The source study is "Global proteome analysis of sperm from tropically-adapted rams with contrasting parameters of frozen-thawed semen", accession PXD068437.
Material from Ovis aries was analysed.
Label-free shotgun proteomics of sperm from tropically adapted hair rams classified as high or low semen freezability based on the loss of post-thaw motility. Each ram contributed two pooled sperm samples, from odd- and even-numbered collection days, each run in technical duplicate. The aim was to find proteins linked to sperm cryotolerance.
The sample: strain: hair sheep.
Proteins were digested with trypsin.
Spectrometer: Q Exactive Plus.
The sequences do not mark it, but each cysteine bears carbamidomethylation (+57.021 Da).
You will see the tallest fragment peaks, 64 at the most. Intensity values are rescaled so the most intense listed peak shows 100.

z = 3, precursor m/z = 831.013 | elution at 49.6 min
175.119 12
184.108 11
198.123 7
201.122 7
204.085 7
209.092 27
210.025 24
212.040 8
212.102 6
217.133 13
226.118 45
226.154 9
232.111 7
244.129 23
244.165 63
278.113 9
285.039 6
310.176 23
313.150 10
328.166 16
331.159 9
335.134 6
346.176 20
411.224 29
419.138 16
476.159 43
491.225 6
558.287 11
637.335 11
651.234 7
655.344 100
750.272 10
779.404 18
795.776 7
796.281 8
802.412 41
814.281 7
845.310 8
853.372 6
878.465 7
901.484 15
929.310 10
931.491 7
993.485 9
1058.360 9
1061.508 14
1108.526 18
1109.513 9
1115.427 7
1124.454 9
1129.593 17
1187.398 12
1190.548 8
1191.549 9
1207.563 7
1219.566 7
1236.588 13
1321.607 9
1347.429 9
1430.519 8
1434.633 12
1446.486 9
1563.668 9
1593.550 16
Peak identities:
y2+	310.18
y3+	411.22
y4+	558.29
y5+	655.34
y6+	802.41
y7+	901.48
y8+	1061.51
y9+	1190.55
y11+	1434.63
y12+	1563.67
y18++	1124.45
b2+	244.13
b3+	331.16
b11++	651.23
b12+	1430.52
b13++	795.78
b14++	845.31
y5-H2O+	637.34
b2-H2O+	226.12
b3-H2O+	313.15
int(PFT-H2O)	328.17
int(PFT)	346.18
b13++ 13C	796.28
y9+ 13C	1191.55
ID: DKSS[Formyl]EESHEDEECVFPFTYK (low) or DKSSEES[Formyl]HEDEECVFPFTYK (low)
Localization is not certain.
From protein: Binder of sperm 1 (rsvp14, B7VBV2)